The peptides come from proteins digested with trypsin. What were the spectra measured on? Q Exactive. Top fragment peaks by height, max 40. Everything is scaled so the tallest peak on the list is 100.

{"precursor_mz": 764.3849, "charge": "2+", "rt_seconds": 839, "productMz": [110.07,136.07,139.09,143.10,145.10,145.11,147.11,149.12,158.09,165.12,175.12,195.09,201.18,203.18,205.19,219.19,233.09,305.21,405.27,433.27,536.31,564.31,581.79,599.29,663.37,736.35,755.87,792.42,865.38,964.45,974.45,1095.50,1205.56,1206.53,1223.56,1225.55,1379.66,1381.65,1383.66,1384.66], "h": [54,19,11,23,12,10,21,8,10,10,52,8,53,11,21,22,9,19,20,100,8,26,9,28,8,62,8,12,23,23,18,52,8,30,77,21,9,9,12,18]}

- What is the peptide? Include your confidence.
  [iTRAQ8plex]-QMVEHGGFYR (0.99)

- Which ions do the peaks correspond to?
  175.12 y1 | 599.29 y5 | 736.35 y6 | 865.38 y7 | 964.45 y8 | 1095.50 y9 | 433.27 b1 | 564.31 b2 | 663.37 b3 | 792.42 b4 | 158.09 y1-NH3 | 405.27 a1 | 536.31 a2 | 755.87 prec-NH3++ | 195.09 int HG | 110.07 Imm-H | 136.07 Imm-Y | 305.21 tag ion

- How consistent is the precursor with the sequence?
  Against the calculated m/z of 764.3876, the error is -3.6 ppm.